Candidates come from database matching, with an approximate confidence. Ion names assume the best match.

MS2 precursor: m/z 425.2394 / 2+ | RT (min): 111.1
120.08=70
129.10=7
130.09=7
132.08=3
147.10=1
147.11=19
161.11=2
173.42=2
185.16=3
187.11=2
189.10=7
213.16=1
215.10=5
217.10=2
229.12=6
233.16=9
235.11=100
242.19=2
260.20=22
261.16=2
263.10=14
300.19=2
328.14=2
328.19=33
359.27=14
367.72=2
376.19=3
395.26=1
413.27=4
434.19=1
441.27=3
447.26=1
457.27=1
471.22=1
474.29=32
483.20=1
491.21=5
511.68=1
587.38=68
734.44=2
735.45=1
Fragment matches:
- immonium F, 120.08
- y2-H2O, 213.16
- int(LD), 229.12
- int(FL-CO), 233.16
- a2, 235.11
- int(FL), 261.16
- b2, 263.10
- y3, 359.27
- y6++, 367.72
- b3, 376.19
- y4-NH3, 457.27
- y4, 474.29
- b4, 491.21
- y5, 587.38
- y6, 734.44
Leading candidate: (fo)-SFLDKVL (confidence 55%); or S(fo)FLDKVL (confidence 30%); or anything else (confidence 15%)
The peaks do not settle the modification site.

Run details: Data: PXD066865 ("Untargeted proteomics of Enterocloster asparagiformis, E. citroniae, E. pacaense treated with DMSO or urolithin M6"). Anaerobic cultures treated 4 h with 50 µM urolithin M6 or DMSO; cells pelleted, PBS-washed, sonicated in Tris/NaCl lysis buffer with protease inhibitors; soluble proteins analysed by untargeted LC-MS/MS on an Orbitrap Fusion. The enzyme used for digestion was trypsin. MS instrument: Orbitrap Fusion.